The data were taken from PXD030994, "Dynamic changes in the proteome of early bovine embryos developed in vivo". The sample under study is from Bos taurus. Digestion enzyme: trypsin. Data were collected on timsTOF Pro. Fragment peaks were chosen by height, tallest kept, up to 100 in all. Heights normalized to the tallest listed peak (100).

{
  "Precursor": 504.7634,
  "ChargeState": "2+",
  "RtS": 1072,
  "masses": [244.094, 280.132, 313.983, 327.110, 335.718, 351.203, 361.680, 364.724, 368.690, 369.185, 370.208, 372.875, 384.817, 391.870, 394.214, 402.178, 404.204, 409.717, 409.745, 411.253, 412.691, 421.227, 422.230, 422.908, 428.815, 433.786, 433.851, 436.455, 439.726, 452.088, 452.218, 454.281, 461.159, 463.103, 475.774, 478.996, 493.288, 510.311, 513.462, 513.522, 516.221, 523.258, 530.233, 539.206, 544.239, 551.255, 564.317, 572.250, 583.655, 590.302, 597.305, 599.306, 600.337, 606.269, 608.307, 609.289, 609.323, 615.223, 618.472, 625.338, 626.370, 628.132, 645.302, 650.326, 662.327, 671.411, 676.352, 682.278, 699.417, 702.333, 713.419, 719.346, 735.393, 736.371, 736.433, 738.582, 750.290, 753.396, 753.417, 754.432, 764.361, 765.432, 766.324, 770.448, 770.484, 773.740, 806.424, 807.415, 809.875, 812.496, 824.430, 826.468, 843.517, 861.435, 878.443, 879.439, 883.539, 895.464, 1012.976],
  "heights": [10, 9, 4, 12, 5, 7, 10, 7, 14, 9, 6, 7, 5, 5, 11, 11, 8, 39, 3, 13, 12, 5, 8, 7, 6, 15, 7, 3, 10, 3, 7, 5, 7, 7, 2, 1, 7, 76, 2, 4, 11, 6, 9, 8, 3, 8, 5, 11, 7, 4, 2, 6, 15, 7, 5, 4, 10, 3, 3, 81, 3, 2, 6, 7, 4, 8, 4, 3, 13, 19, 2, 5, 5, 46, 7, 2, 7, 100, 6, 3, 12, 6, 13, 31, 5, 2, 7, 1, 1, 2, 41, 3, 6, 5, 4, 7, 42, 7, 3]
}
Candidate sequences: {"[Acetyl]-AAAQDVHVR": "near certain, 99%"}
Modifications: acetylation on the N-terminus; Formula: C42H69N15O14; Precursor error: -2.6 ppm; Explained intensity: 40%; Backbone bonds with an ion: 5 of 8; Protein match: BCL2 interacting protein 1 (BNIP1, A0ABI0NZA1); Residues: 2-10; Species: Bos taurus; Observed mass: 1007.512 Da; Residues whose order the peaks leave open: V6-R9
Assignments: [(510.311, "y4"), (625.338, "y5"), (753.396, "y6"), (824.430, "y7"), (895.464, "y8"), (394.214, "y3-NH3"), (493.288, "y4-NH3"), (608.307, "y5-NH3"), (735.393, "y6-H2O"), (736.371, "y6-NH3"), (368.690, "y6-NH3++"), (806.424, "y7-H2O"), (807.415, "y7-NH3"), (404.204, "y7-NH3++"), (878.443, "y8-NH3"), (439.726, "y8-NH3++")]